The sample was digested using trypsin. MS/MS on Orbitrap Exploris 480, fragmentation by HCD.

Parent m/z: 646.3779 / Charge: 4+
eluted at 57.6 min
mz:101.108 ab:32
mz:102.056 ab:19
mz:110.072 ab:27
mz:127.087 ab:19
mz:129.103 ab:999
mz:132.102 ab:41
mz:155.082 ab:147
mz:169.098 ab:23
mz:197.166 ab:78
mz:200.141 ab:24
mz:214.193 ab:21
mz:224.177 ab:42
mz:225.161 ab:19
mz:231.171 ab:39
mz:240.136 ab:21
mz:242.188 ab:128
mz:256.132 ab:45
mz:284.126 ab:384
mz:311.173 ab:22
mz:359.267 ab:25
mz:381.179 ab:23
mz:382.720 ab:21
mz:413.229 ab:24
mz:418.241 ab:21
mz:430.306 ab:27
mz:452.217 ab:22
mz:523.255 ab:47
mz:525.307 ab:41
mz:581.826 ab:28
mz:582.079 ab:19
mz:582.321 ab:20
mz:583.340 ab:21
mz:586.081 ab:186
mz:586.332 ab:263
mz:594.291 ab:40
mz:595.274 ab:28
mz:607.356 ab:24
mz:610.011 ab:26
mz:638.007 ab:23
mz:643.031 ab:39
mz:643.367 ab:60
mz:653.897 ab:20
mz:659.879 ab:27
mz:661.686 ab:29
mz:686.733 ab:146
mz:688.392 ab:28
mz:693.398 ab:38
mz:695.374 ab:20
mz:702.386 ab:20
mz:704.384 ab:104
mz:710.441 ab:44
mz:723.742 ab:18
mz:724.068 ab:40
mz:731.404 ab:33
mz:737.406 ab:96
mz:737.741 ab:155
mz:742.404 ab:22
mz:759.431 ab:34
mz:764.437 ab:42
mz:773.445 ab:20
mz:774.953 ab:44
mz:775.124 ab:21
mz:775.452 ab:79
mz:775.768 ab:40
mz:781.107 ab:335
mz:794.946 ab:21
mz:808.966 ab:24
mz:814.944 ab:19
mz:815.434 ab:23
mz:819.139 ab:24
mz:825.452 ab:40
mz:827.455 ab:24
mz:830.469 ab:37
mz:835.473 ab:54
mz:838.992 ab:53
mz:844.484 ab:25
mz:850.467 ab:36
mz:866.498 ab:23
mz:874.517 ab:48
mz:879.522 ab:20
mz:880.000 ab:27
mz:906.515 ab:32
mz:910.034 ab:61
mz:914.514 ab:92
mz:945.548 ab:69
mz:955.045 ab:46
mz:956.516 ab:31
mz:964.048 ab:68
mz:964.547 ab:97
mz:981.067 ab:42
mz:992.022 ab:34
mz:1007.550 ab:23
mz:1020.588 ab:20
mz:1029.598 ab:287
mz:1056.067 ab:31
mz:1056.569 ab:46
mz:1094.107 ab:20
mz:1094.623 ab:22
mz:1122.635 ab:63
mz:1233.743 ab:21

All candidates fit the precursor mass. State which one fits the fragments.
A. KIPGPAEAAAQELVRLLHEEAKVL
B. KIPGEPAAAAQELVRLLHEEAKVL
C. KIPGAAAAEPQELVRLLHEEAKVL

Answer: B

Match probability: 0.99
Interpreted peaks:
* 101.108 = a1
* 102.056 = Imm-E
* 110.072 = Imm-H
* 132.102 = y1
* 214.193 = a2
* 224.177 = b2-H2O
* 225.161 = b2-NH3
* 231.171 = y2
* 240.136 = int PAA
* 242.188 = b2
* 284.126 = int PGE
* 311.173 = int PAAA
* 359.267 = y3
* 381.179 = int PGEP
* 382.720 = b8 2+
* 413.229 = y7 2+
* 418.241 = b9 2+
* 430.306 = y4
* 452.217 = int PGEPA
* 523.255 = int PGEPAA
* 525.307 = b5
* 583.340 = y15 3+
* 586.081 = y22 4+
* 586.332 = y22 4+ iso1
* 653.897 = y11 2+
* 686.733 = y19 3+
* 688.392 = y6
* 693.398 = b7
* 710.441 = y12 2+
* 764.437 = b8
* 781.107 = y22 3+
* 825.452 = y7
* 835.473 = b9
* 838.992 = y14 2+
* 874.517 = y15 2+
* 879.522 = b17 2+
* 906.515 = b10
* 910.034 = y16 2+
* 945.548 = y17 2+
* 981.067 = y18 2+
* 1020.588 = y19-H2O 2+
* 1029.598 = y19 2+
* 1094.107 = y20 2+
* 1122.635 = y21 2+